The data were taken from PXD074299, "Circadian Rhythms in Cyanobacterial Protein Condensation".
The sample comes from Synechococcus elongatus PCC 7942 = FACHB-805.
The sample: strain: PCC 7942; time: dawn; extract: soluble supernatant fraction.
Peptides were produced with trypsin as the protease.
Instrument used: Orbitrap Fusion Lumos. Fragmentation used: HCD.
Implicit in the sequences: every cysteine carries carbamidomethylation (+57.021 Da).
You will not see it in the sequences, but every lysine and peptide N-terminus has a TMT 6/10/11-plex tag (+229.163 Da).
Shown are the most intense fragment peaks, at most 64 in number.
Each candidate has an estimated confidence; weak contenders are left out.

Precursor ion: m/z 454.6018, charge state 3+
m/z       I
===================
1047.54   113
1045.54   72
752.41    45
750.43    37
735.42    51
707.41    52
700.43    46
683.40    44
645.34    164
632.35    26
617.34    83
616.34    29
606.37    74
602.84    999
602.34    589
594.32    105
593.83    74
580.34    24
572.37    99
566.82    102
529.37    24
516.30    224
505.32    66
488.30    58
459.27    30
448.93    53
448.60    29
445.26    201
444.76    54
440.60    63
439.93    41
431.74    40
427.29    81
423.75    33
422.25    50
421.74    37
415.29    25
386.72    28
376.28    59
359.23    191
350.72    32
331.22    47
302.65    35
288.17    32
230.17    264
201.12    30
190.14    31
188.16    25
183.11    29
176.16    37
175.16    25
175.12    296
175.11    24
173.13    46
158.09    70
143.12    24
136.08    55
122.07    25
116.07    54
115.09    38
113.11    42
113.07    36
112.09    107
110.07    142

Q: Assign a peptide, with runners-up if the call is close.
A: TNAEQGKR
How sure: 99%

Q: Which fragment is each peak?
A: 175.12 = y1+; 230.17 = tag ion; 516.30 = b3+; 445.26 = b2+; 359.23 = y4++; 645.34 = b4+; 112.09 = immonium R-NH3; 572.37 = y3-NH3+; 617.34 = a4+; 158.09 = y1-NH3+; 488.30 = a3+; 448.93 = p-NH3+++; 331.22 = b1+; 700.43 = y4-NH3+; 423.75 = y5++; 350.72 = y4-NH3++; 459.27 = y6++; 448.60 = p-H2O+++